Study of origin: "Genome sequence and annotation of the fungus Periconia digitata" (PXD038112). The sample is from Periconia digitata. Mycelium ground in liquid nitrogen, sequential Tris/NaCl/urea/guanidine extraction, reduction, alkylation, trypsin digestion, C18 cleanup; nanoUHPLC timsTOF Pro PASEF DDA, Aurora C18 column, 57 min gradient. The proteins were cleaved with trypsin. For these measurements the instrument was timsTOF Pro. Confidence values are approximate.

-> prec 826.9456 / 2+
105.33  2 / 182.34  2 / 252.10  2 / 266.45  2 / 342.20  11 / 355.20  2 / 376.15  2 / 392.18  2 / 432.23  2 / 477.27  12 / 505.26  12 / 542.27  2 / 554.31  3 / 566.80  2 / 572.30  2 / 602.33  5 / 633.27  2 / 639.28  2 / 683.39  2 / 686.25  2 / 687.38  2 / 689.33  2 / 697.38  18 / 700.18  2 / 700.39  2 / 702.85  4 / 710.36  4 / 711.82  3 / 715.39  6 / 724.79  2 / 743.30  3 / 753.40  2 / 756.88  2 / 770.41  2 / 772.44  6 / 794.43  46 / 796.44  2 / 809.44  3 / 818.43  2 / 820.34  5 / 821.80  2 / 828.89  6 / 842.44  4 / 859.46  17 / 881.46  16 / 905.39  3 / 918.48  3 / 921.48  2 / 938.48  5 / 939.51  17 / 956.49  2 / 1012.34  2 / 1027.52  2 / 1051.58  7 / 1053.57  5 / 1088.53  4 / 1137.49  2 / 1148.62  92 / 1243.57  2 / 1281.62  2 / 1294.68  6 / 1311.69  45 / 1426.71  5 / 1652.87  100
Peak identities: 697.38 is y6+, 794.43 is y7+, 881.46 is y8+, 938.48 is y9+, 1051.58 is y10+, 1148.62 is y11+, 1311.69 is y12+, 1426.71 is y13+, 770.41 is y14++, 342.20 is b3+, 505.26 is b4+, 602.33 is b5+, 715.39 is b6+, 772.44 is b7+, 859.46 is b8+, 956.49 is b9+, 1053.57 is b10+, 432.23 is y8-H2O++, 921.48 is y9-NH3+, 1294.68 is y12-NH3+, 477.27 is a4+, 818.43 is precursor-NH3++, 1652.87 is precursor+, 376.15 is internal-DYP, 392.18 is internal-IDY
Best match: IIDYPIGSPPPQEVK [99%]
Modified residues: none; Theoretical neutral mass: 1651.8821 Da; Intensity explained: 79%; Bond coverage: 10 of 14; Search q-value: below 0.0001; Precursor neutral mass: 1651.877 Da; Residues whose order the peaks leave open: P11-K15